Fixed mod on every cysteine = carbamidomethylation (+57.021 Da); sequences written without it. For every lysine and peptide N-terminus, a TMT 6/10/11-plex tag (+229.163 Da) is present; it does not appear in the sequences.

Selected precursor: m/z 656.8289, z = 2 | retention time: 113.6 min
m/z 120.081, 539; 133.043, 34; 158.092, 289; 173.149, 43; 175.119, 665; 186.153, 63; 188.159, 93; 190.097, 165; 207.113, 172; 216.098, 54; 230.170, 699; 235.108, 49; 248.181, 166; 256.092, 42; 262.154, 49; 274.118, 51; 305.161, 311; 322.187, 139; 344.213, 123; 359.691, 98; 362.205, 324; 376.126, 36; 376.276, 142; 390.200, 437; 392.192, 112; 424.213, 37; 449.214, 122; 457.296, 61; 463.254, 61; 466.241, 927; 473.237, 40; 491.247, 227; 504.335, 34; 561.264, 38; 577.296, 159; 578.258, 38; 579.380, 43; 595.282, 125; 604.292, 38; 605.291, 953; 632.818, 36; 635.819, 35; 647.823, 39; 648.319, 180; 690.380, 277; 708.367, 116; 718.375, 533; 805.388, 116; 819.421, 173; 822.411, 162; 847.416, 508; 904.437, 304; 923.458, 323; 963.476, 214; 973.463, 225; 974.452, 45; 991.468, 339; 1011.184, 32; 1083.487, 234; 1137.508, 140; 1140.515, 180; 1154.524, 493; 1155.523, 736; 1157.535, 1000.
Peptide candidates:
1. CTNLEGSFR 99%
Elemental formula: C52[13C]4H90N15[15N]O18S; Calculated mass: 1311.6444 Da; Precursor error: -0.9 ppm; Backbone bonds with an ion: 8 of 8; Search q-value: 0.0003; Source protein: Latent-transforming growth factor beta-binding protein 2 (LTBP2, Q14767); Residues: 1025-1033; Species: Homo sapiens; Residues whose order the peaks leave open: none
Interpreted peaks:
120.081: immonium F
133.043: immonium C(cam)
158.092: y1-NH3
175.119: y1
207.113: internal-SF-CO
216.098: internal-TN
230.170: intact tag
235.108: internal-SF
305.161: y2-NH3
322.187: y2
362.205: a1
390.200: b1
392.192: y3-NH3
449.214: y4-NH3
463.254: a2
466.241: y4
473.237: b2-H2O
491.247: b2
577.296: a3
578.258: y5-NH3
595.282: y5
605.291: b3
647.823: parent-H2O^2+
648.319: parent-NH3^2+
690.380: a4
708.367: y6
718.375: b4
805.388: y7-NH3
819.421: a5
822.411: y7
847.416: b5
904.437: b6
923.458: y8
963.476: a7
973.463: b7-H2O
974.452: b7-NH3
991.468: b7

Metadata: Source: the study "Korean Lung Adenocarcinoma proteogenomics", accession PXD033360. Biological source: Homo sapiens. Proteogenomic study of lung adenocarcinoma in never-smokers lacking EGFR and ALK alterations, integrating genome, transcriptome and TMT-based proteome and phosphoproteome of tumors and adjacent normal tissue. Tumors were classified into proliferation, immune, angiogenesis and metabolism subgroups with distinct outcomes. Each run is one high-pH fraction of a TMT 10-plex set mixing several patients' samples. Enzyme used for proteolysis: trypsin. Mass spectrometer Q Exactive, fragmentation HCD.